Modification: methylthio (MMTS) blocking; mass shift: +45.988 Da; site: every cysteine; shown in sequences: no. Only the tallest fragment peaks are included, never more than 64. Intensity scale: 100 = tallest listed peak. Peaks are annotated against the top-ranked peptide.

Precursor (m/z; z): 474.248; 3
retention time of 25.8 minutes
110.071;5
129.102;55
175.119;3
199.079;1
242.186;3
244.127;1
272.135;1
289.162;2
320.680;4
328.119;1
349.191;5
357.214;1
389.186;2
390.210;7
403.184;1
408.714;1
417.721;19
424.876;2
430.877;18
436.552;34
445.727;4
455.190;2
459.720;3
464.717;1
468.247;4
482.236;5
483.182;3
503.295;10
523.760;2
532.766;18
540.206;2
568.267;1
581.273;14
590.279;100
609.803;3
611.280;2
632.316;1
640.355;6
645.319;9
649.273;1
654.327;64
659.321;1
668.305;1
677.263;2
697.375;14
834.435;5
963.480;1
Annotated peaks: 590.279 = y(10)++ | 654.327 = y(11)++ | 436.552 = y(11)+++ | 417.721 = y(7)++ | 532.766 = y(9)++ | 697.375 = y(6)+ | 581.273 = y(10)-H2O++ | 503.295 = y(4)+ | 645.319 = y(11)-H2O++ | 390.210 = y(3)+ | 640.355 = y(5)+ | 349.191 = y(6)++ | 110.071 = imm. H | 834.435 = y(7)+ | 320.680 = y(5)++ | 468.247 = parent-H2O+++ | 242.186 = b(2)+ | 175.119 = y(1)+ | 483.182 = internal-DTEH | 523.760 = y(9)-H2O++ | 289.162 = y(2)+ | 357.214 = b(3)+ | 272.135 = y(2)-NH3+ | 244.127 = internal-KD | 963.480 = y(8)+ | 408.714 = y(7)-H2O++
Peptide matches: {"IKDTEHGHLTNR": 0.99}
Chemical formula: C59H97N21O20
Calculated monoisotopic mass: 1419.7219 Da
Cleavages seen: 11 of 11
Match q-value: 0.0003
Order not shown by the fragments: none

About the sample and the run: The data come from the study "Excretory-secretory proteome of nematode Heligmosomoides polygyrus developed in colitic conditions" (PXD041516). The sample material stems from Heligmosomoides polygyrus bakeri. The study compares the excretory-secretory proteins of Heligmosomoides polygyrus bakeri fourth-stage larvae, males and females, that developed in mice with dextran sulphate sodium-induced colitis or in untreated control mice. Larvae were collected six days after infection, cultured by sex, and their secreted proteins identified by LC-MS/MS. The sample: material: excretory-secretory products; time: L4 stage (6 days post infection). The protein sample was treated with trypsin for digestion. Data were collected on LTQ Orbitrap Elite.